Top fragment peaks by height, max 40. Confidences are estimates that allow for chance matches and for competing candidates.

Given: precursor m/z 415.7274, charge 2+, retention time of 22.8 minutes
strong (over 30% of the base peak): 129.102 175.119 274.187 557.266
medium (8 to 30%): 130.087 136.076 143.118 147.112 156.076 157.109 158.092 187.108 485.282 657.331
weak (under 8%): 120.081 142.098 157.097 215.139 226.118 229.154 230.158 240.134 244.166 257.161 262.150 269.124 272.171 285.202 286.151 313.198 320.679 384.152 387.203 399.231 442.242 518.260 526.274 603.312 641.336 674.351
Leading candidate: GVREDVR
Reliability: 95%
Modifications: none
Molecular formula: C33H59N13O12
Matched intensity: 66%
Cleavages seen: 5 of 6
Measured neutral mass: 829.440 Da
Specificity: one end was not made by the enzyme
Residues the ladder does not order: G1-V2
Fragment assignments:
* 129.102 = a2
* 157.097 = b2
* 157.109 = y1-H2O
* 158.092 = y1-NH3
* 175.119 = y1
* 257.161 = y2-NH3
* 274.187 = y2
* 285.202 = a3
* 286.151 = int. RE
* 313.198 = b3
* 442.242 = b4
* 518.260 = y4
* 557.266 = b5
* 657.331 = y5-NH3
* 674.351 = y5

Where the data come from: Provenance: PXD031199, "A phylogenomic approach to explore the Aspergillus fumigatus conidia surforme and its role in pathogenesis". Experimental condition: material: conidial surface peptides (trypsin shaving); medium: potato dextrose agar. The peptides result from digestion with trypsin. Tandem mass spectra were obtained on Q Exactive HF.